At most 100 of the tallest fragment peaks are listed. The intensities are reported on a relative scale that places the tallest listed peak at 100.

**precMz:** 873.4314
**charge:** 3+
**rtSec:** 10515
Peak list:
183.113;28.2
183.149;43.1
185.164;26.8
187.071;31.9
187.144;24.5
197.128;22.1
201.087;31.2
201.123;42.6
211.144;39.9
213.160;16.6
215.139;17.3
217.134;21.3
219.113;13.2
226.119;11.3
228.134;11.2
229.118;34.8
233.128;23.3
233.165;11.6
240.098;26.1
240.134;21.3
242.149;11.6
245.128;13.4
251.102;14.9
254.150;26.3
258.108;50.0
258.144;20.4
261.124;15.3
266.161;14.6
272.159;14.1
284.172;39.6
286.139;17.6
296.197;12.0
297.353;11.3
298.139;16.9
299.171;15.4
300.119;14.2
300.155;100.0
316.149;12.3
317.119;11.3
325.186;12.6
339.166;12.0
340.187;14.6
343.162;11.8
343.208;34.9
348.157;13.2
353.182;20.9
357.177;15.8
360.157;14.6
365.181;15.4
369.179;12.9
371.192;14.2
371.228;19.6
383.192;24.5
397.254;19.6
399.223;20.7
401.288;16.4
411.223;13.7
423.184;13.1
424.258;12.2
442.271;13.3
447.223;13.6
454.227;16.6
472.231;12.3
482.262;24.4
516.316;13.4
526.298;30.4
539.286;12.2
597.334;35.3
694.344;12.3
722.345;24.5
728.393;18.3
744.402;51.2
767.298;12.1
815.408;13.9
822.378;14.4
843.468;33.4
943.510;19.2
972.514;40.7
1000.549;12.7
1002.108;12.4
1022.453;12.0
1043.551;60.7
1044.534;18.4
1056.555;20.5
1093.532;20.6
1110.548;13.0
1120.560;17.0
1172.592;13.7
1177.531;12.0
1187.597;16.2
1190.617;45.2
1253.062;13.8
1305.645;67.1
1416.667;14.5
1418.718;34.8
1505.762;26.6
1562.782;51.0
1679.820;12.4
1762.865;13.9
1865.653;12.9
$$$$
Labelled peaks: 284.172 (y2 +HK), 397.254 (y3 +L), 526.298 (y4 +E), 597.334 (y5 +A), 299.171 (y5(2+)), 744.402 (y6 +F), 843.468 (y7 +V), 972.514 (y8 +E), 1043.551 (y9 +A), 1190.617 (y10 +F), 1305.645 (y11 +D), 1418.718 (y12 +L), 1505.762 (y13 +S), 1562.782 (y14 +G), 1762.865 (y16 +AE), 1110.548 (y21(2+)), 300.155 (b3 +GIE), 399.223 (b4 +V), 266.161 (y2-H2O), 272.159 (a3), 371.228 (a4), 240.098 (int. GEA-H2O), 240.134 (int. TVG-H2O), 258.108 (int. GEA), 258.144 (int. TVG), 286.139 (int. VGE), 298.139 (int. SLD-H2O), 316.149 (int. SLD), 348.157 (int. FAE), 357.177 (int. VGEA), 447.223 (int. LDFA)
Best hit: GIEVATVGEAEGSLDFAEVFAELHK [fairly confident, 90%]
Modified residues: none
Molecular formula: C117H180N28O40
Precursor mass error: -7.2 ppm
Share of listed intensity explained: 43%
Source protein: Riboflavin biosynthesis protein RibD (ribD, Q8KEE2)
Protein positions: 271-295
Organism: Chlorobaculum tepidum
Order taken from the database: G1-E3, A5-E9, A10-E11, H24-K25

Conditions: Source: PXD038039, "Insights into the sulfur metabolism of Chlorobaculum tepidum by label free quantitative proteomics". Origin (species): Chlorobaculum tepidum TLS. Conditions of this sample: material: whole cell lysate; time: 20 hours post incubation. Proteolysis: trypsin. Peptide fragmentation: HCD.